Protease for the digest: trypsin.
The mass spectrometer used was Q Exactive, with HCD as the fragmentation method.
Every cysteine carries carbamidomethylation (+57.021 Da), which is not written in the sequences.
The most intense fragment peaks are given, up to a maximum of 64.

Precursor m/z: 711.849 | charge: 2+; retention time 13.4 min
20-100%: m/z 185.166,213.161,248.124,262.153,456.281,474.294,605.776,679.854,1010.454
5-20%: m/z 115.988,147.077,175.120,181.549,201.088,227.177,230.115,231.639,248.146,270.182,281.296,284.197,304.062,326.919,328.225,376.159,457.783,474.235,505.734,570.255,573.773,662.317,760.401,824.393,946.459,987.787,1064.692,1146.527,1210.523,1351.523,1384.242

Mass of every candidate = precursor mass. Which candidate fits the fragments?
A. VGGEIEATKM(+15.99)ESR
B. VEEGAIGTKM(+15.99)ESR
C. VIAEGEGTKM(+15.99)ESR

Answer: C

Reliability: 99%
Peak labels:
mz,ion
185.166,a2
679.854,prec-64^2+
213.161,b2
605.776,y11^2+
262.153,y2
1010.454,y9
573.773,y11-64^2+
505.734,y9^2+
946.459,y9-64
760.401,y7-64
474.235,y4-64
824.393,y7
662.317,y12^2+
570.255,y10^2+
284.197,b3
175.120,y1